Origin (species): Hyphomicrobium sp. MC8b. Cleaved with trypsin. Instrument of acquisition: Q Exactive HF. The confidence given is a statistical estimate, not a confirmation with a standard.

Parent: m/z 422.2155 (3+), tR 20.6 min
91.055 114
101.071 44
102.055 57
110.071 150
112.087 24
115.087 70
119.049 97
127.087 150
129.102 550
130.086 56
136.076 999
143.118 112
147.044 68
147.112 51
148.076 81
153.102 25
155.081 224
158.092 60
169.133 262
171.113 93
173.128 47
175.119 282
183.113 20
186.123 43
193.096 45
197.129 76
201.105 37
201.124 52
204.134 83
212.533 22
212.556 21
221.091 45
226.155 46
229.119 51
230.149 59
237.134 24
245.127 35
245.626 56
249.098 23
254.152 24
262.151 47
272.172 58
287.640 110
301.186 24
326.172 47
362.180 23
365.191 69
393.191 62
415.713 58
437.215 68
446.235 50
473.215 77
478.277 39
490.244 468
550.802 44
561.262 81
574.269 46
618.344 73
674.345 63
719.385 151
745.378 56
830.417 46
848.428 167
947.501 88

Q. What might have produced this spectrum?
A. YGPVETKPMSR [confident, 99%]

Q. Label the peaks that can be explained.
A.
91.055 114 n/a
101.071 44 n/a
102.055 57 immonium E
110.071 150 n/a
112.087 24 immonium R-17
115.087 70 n/a
119.049 97 n/a
127.087 150 internal GP-28
129.102 550 n/a
130.086 56 n/a
136.076 999 immonium Y
143.118 112 n/a
147.044 68 n/a
147.112 51 n/a
148.076 81 n/a
153.102 25 n/a
155.081 224 internal GP
158.092 60 y1-17
169.133 262 internal PV-28
171.113 93 n/a
173.128 47 n/a
175.119 282 y1
183.113 20 n/a
186.123 43 n/a
193.096 45 a2
197.129 76 internal PV
201.105 37 n/a
201.124 52 internal VE-28
204.134 83 n/a
212.533 22 n/a
212.556 21 n/a
221.091 45 b2
226.155 46 internal KP
229.119 51 internal VE
230.149 59 internal TK
237.134 24 n/a
245.127 35 y2-17
245.626 56 y4^2+
249.098 23 n/a
254.152 24 internal GPV
262.151 47 y2
272.172 58 n/a
287.640 110 n/a
301.186 24 n/a
326.172 47 internal PVE
362.180 23 n/a
365.191 69 n/a
393.191 62 y3
415.713 58 y7-18^2+
437.215 68 n/a
446.235 50 n/a
473.215 77 y4-17
478.277 39 n/a
490.244 468 y4
550.802 44 n/a
561.262 81 n/a
574.269 46 n/a
618.344 73 y5
674.345 63 n/a
719.385 151 y6
745.378 56 n/a
830.417 46 y7-18
848.428 167 y7
947.501 88 y8